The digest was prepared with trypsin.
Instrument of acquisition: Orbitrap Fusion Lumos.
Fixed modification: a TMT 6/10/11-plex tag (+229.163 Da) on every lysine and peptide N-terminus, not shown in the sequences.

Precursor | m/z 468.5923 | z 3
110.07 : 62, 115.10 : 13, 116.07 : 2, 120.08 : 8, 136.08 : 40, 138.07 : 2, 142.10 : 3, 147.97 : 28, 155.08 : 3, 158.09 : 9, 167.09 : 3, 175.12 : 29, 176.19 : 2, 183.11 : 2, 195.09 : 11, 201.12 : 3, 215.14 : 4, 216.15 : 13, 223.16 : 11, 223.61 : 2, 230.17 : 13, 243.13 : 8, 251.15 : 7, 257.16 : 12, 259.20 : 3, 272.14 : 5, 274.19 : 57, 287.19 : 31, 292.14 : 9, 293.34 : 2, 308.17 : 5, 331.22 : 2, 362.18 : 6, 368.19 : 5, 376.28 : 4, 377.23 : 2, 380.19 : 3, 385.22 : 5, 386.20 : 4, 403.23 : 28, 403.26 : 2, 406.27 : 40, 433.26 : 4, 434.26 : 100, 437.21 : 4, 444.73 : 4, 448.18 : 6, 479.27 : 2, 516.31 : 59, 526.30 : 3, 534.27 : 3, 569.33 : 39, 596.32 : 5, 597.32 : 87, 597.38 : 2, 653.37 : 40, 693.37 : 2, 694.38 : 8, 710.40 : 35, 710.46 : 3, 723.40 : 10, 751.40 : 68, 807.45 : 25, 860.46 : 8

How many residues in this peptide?
The peptide has 10 residues.

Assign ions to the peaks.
{"434.26": "b2", "597.32": "b3", "751.40": "b5", "110.07": "imm. H", "516.31": "y4", "274.19": "y2", "406.27": "a2", "136.08": "imm. Y", "653.37": "y5", "569.33": "a3", "710.40": "y6", "287.19": "b1", "175.12": "y1", "403.23": "y3", "807.45": "y7", "230.17": "whole tag", "257.16": "y2-NH3", "195.09": "int(GH)", "223.16": "int(HI-CO)", "723.40": "a5", "292.14": "int(PGH)", "158.09": "y1-NH3", "243.13": "int(IE)", "694.38": "b4", "120.08": "imm. F", "251.15": "int(HI)", "362.18": "int(HIE-H2O)", "385.22": "y3-H2O", "308.17": "int(GHI)", "444.73": "b6++", "215.14": "int(IE-CO)", "386.20": "y3-NH3", "437.21": "int(GHIE)", "167.09": "int(GH-CO)", "380.19": "int(HIE)", "259.20": "a1", "155.08": "int(PG)", "534.27": "int(PGHIE)", "693.37": "y6-NH3"}

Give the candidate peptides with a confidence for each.
GFYPGHIEVR
Probability correct: 0.99

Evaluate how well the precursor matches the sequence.
The error is -0.7 ppm, given a calculated m/z of 468.5926.

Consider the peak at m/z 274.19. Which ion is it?
m/z 274.19: y2, the last 2 residues (VR), charge 1+.